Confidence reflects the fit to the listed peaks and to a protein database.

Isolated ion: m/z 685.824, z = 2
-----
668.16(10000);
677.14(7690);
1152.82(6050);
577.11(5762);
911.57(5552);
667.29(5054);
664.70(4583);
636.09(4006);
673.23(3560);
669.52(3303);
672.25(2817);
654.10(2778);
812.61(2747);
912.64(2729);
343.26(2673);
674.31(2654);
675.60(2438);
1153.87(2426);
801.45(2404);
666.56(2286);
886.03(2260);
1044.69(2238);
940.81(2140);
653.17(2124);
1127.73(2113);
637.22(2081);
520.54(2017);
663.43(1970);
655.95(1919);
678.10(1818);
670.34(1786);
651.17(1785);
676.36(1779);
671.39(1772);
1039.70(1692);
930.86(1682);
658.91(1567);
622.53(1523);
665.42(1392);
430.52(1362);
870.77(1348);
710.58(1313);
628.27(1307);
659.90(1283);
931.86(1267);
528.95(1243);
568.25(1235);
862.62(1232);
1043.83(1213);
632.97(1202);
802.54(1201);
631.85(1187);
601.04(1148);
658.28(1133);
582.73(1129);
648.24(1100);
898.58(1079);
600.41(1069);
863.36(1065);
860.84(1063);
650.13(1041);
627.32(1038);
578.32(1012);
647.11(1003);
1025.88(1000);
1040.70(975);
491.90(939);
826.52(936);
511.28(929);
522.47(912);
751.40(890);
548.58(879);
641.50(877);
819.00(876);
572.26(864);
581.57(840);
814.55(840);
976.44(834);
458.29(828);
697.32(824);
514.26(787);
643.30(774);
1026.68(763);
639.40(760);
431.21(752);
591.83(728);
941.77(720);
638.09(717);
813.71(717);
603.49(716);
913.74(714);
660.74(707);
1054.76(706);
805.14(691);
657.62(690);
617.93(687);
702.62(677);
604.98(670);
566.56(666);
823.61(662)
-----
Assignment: SMIQVDDHSNPK
Est. probability: 95%
Not ruled out: none
Modified residues: none | Elemental formula: C56H91N17O21S | Monoisotopic mass: 1369.6296 Da | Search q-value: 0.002 | Observed mass: 1369.633 Da | Stretches of unproven order: S1-M2, D6-N10, P11-K12
Peak identities: 577.11 y10++, 657.62 b6-NH3, 677.14 parent-H2O++, 812.61 y7, 813.71 y7 iso1, 911.57 y8, 912.64 y8 iso1, 1039.70 y9, 1040.70 y9 iso1, 1127.73 b10, 1152.82 y10, 1153.87 y10 iso1

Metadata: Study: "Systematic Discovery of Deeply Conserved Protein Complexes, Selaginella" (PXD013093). The sample originates from Selaginella moellendorffii. Recorded for this sample: run type: fraction series; material: green tissue; extract: native protein extract, size exclusion chromatography; fraction: SEC fraction 04. Proteolysis: trypsin. Analysis was carried out on Orbitrap Fusion Lumos. Fragment tolerance: 0.5 m/z.